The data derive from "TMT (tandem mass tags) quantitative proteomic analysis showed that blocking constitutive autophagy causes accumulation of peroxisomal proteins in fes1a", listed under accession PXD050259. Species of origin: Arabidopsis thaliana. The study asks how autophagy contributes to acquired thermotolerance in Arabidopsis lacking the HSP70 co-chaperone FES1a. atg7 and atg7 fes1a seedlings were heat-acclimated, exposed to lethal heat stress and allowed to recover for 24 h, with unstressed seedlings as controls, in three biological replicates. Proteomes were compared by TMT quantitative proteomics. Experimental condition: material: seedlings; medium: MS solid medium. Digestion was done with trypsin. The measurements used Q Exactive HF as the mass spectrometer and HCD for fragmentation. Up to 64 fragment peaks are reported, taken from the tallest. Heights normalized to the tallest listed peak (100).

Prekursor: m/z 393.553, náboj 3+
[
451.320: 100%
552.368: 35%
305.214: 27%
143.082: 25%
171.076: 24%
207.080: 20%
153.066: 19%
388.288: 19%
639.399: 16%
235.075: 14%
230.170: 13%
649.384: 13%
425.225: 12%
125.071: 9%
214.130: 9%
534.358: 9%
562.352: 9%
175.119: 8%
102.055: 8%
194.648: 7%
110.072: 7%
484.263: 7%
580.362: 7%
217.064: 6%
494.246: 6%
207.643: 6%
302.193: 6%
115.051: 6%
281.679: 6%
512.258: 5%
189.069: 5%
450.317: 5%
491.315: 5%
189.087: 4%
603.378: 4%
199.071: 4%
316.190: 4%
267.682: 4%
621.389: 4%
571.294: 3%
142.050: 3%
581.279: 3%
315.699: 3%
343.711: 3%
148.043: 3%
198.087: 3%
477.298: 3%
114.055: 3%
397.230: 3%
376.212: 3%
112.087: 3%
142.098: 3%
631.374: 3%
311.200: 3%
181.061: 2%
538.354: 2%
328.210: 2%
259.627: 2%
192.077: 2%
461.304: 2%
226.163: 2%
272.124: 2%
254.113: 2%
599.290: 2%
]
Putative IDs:
#1 RGPNSSEK[+304.2071]: 98%
Bond coverage: 5 of 7 | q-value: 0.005 | Protein: Small ribosomal subunit protein eS30z/eS30y/eS30x (RPS30A, P49689) | Location: 55-62 | Observed mass: 1177.637 Da
Fragment ions:
451.320 → y1
305.214 → cleaved tag
649.384 → y3-H2O
425.225 → b4
214.130 → b2
562.352 → y2-H2O
102.055 → immonium E
484.263 → a5
580.362 → y2
494.246 → b5-H2O
281.679 → y2-H2O++
512.258 → b5
571.294 → a6
581.279 → b6-H2O
397.230 → a4
112.087 → immonium R-NH3
226.163 → y1++
599.290 → b6